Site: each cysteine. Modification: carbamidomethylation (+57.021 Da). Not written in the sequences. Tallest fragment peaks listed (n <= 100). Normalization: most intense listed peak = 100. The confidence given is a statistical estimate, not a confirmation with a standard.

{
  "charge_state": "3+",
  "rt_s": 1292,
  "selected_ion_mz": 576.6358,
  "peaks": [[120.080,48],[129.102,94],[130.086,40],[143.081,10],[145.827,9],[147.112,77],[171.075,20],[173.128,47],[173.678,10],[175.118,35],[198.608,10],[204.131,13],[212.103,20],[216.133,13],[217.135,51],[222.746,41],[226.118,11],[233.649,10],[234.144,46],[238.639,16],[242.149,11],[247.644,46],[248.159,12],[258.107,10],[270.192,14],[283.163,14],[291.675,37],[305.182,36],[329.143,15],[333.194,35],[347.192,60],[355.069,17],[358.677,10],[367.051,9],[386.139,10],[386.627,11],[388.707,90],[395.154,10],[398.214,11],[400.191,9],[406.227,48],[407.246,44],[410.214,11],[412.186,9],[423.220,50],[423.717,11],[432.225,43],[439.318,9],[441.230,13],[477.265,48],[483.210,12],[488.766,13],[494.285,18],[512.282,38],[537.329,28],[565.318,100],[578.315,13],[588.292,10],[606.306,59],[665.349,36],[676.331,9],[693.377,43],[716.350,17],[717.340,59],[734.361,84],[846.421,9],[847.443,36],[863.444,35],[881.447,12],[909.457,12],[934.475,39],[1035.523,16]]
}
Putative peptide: RLHSAQTSIQEATASK
Match probability: 0.99
Modified residues: none
Precursor mass error: -6.2 ppm
Intensity explained: 65%
Bonds covered: 14 of 15
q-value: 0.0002
Residues whose order the peaks leave open: R1-L2
Labelled peaks:
y_1	147.112
y_2	234.144
y_3	305.182
y_4	406.227
y_5	477.265
y_6	606.306
y_7	734.361
y_8	847.443
y_9	934.475
y_10	1035.523
b_2	270.192
b_3	407.246
b_3++	204.131
b_4	494.285
b_4++	247.644
b_5	565.318
b_5++	283.163
b_6	693.377
b_6++	347.192
b_8	881.447
b_8++	441.230
y_1-H2O	129.102
y_1-NH3	130.086
y_2-H2O	216.133
y_6-H2O	588.292
y_7-H2O	716.350
y_7-NH3	717.340
y_7-H2O++	358.677
b_4-H2O++	238.639
b_7-H2O++	388.707
b_8-H2O	863.444
b_8-H2O++	432.225
b_9-H2O++	488.766
internal IQ	242.149
internal QE	258.107
internal QEA	329.143

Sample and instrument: organism=Mus musculus. The digest was prepared with trypsin. Fragmentation by HCD; spectra measured on Q Exactive HF.